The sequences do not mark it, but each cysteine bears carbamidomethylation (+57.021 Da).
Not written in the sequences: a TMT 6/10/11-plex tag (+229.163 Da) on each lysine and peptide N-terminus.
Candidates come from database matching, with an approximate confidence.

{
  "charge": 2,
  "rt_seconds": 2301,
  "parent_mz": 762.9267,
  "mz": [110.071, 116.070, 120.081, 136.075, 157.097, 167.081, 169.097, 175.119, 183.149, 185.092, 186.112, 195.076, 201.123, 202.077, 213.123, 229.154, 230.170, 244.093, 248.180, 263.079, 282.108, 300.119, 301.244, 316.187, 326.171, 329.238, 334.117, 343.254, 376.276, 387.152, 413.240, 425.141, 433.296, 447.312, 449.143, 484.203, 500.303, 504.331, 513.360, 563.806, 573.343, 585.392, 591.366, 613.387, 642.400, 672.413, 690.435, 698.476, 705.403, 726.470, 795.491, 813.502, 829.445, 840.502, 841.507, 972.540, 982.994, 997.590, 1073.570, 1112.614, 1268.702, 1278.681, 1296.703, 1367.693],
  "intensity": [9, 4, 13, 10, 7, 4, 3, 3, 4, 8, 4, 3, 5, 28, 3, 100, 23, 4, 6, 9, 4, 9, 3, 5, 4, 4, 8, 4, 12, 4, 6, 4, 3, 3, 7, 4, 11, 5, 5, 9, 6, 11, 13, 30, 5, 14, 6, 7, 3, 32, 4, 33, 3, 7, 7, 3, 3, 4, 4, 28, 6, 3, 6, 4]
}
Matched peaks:
| m/z | ion |
|---|---|
| 157.10 | int(SP-CO) |
| 167.08 | int(SP-H2O) |
| 185.09 | int(SP) |
| 201.12 | int(IS) |
| 229.15 | y2 |
| 230.17 | tag ion |
| 282.11 | int(PSD-H2O) |
| 300.12 | int(PSD) |
| 301.24 | a1 |
| 316.19 | y3 |
| 329.24 | b1 |
| 387.15 | int(SPSD) |
| 413.24 | y4 |
| 484.20 | int(PSDPS) |
| 500.30 | b3 |
| 585.39 | a4 |
| 613.39 | b4 |
| 698.48 | a5 |
| 726.47 | b5 |
| 795.49 | b6-H2O |
| 813.50 | b6 |
| 997.59 | b8 |
| 1112.61 | b9 |
| 1268.70 | a11 |
| 1278.68 | b11-H2O |
| 1296.70 | b11 |
ID: VGNLISPSDPSPL (99%)
Mods: only the fixed ones | Elemental formula: C65[13C]4H114N15[15N]O22 | Calculated mass: 1523.8398 Da | Precursor mass error: -0.6 ppm | Intensity explained: 60% | Bonds covered: 9 of 12 | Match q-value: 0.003 | From protein: Efflux RND transporter periplasmic adaptor subunit (EU348_18565, A0A411DRV0)

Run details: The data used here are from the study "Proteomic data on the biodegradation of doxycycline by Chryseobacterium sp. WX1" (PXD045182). In terms of species, the sample is from Chryseobacterium sp. P567. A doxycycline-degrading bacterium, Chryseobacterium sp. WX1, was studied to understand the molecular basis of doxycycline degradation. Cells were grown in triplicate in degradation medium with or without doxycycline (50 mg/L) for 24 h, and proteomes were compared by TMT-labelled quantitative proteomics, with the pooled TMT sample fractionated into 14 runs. Cells lysed in 8 M urea/1% SDS with sonication, BCA quantified, reduced, alkylated, digested; peptides TMT-labelled, pooled, fractionated by high-pH C18 UPLC; fractions analysed on Orbitrap Exploris 480. Recorded for this sample: strain: WX1; material: cells; time: 24 h; medium: doxycycline degradation medium. Protein cleavage by trypsin. Instrument and fragmentation method: Orbitrap Exploris 480, HCD.